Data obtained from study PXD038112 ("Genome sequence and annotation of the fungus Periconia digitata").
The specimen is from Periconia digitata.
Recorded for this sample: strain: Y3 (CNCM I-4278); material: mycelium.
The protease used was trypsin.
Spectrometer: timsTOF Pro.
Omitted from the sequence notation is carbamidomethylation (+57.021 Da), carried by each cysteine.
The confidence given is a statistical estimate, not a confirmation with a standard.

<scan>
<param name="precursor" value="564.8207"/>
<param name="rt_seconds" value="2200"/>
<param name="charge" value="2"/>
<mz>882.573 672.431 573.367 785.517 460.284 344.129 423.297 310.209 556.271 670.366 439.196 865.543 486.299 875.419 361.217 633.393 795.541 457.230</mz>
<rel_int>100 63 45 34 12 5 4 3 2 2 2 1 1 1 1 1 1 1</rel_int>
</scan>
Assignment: DMPLVLVVSR
Assignment confidence: very high
Cleavages seen: 6 of 9 | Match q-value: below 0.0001 | Taxon: Periconia digitata | Order not fixed by the main ion series: D1-M2, V8-R10
Annotation: int(PLV) at 310.209; b3 at 344.129; y3 at 361.217; b4-H2O at 439.196; y4 at 460.284; b5 at 556.271; y5 at 573.367; y6 at 672.431; y7 at 785.517; y8-NH3 at 865.543; y8 at 882.573